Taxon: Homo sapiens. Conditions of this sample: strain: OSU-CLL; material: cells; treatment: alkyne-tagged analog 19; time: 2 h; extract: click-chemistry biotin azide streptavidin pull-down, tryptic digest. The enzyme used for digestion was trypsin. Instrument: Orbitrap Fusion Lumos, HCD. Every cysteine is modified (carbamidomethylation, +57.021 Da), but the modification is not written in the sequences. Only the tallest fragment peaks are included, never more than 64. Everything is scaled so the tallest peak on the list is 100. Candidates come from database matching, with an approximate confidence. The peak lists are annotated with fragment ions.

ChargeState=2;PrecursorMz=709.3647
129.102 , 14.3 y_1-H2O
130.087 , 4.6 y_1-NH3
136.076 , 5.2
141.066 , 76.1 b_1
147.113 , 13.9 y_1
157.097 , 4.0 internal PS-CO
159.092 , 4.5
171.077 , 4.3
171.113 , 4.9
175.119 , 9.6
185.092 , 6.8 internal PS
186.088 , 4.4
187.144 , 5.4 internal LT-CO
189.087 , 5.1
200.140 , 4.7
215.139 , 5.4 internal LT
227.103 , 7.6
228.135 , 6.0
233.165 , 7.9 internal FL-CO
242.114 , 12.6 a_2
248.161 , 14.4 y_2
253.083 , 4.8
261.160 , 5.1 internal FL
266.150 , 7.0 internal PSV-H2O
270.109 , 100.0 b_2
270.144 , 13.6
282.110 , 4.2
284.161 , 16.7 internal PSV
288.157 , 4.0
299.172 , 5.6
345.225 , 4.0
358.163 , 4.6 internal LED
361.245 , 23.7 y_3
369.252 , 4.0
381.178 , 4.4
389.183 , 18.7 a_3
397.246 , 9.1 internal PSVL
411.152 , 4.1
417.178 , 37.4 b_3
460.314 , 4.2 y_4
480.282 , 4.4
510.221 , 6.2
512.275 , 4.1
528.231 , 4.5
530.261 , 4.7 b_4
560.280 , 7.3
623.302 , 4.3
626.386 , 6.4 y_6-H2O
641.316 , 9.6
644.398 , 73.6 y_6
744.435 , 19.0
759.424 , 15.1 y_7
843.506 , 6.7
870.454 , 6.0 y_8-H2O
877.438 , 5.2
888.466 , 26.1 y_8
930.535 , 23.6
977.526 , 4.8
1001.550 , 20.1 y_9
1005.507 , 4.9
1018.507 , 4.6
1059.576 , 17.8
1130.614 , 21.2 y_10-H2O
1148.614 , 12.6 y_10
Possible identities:
- (carb)-PEFLEDPSVLTK - highly likely
Explained intensity: 71%
Cleavages seen: 10 of 11
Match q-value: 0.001
Organism: Homo sapiens
Measured neutral mass: 1416.715 Da
Order not fixed by the main ion series: P7-S8